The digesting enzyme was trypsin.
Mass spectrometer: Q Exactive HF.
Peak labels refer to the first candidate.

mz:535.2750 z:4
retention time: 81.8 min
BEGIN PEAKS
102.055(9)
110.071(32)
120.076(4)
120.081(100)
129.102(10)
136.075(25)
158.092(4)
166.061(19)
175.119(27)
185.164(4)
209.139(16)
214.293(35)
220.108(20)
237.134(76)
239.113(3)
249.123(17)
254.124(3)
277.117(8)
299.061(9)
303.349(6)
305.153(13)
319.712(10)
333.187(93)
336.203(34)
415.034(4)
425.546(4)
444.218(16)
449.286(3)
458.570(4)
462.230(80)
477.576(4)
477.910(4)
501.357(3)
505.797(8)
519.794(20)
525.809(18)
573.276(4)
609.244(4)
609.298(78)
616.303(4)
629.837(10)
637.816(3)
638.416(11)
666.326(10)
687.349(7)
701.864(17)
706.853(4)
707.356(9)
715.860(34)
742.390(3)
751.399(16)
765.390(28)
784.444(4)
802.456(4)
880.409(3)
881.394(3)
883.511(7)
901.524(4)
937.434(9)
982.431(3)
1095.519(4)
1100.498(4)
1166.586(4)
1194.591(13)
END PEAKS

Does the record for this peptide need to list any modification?
Yes. Modification entry: deamidation on N12.

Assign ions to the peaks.
175.12 is y_1; 333.19 is y_3; 462.23 is y_4; 609.30 is y_5; 305.15 is y_5(2+); 765.39 is y_7; 880.41 is y_8; 937.43 is y_9; 1100.50 is y_10; 237.13 is b_2; 336.20 is b_3; 449.29 is b_4; 901.52 is b_8; 519.79 is b_9(2+); 629.84 is b_11(2+); 687.35 is b_12(2+); 458.57 is b_12(3+); 715.86 is b_13(2+); 477.58 is b_13(3+); 158.09 is y_1-17; 444.22 is y_4-18; 883.51 is b_8-18; 706.85 is b_13-18(2+); 209.14 is a_2; 239.11 is int TH; 249.12 is int FE-28; 277.12 is int FE; 102.06 is imm E; 110.07 is imm H; 120.08 is imm F; 136.08 is imm Y; 477.91 is b_13(3+)+i

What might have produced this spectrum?
VHVLTHTLHYGN[Deamidated]GVFEGTR
Chance of being right: 99%

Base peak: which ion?
Peak at m/z 120.081, assigned imm F: the immonium ion of phenylalanine.